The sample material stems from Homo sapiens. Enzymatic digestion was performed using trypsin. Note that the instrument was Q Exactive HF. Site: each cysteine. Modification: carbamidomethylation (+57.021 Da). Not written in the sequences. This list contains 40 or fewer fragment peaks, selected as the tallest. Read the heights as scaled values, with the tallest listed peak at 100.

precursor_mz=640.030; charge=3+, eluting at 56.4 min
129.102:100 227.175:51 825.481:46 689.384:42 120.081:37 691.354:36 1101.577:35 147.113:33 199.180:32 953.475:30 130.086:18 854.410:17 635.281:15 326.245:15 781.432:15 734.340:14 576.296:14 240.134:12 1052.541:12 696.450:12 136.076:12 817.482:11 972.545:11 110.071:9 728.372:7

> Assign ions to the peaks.
120.081 = immonium F, 129.102 = y1-18, 130.086 = y1-17, 147.113 = y1, 199.180 = a2, 227.175 = b2, 576.296 = y5, 689.384 = y6, 696.450 = b6, 817.482 = y7, 825.481 = b7, 972.545 = b8, 1101.577 = b9

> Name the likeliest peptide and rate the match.
LIRELAEFEKLSDQVK
Certainty: 90%
Alternative assignments: none

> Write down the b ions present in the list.
b2, b6, b7, b8 and b9.